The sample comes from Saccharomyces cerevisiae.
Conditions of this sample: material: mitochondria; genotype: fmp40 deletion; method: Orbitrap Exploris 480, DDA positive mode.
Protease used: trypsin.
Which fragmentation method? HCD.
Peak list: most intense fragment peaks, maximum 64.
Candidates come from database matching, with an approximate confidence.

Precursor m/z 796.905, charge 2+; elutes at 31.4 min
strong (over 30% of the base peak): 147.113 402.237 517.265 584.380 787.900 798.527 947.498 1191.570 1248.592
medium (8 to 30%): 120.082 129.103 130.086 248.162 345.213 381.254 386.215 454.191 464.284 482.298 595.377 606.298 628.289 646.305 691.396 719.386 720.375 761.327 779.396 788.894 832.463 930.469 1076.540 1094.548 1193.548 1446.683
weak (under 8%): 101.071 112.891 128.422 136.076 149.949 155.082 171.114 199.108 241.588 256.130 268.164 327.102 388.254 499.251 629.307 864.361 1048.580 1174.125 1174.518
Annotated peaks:
  120.082 imm(F)
  129.103 y1-H2O
  130.086 y1-NH3
  147.113 y1
  155.082 int. GP
  171.114 int. PT-CO
  199.108 int. PT
  248.162 y2
  256.130 int. GPT
  345.213 y3
  402.237 y4
  499.251 y5-H2O
  517.265 y5
  606.298 b5
  628.289 y6-H2O
  646.305 y6
  719.386 b6
  761.327 y7
  787.900 precursor-H2O++
  832.463 b7
  930.469 b8-NH3
  947.498 b8
  1076.540 b9
  1191.570 b10
  1248.592 b11
  1446.683 b13
Potential peptides:
#1 RTNSFILDEN[Deamidated]GPTK - very high, 99%
PTMs: deamidation on N10 | Formula: C68H109N19O25 | Calculated monoisotopic mass: 1591.7842 Da | Share of listed intensity explained: 65% | Cleavages seen: 9 of 13 | Protein match: Large ribosomal subunit protein uL24m (MRPL40, P36534) | Protein positions: 89-102 | Organism: Saccharomyces cerevisiae | Residues the ladder does not order: R1-F5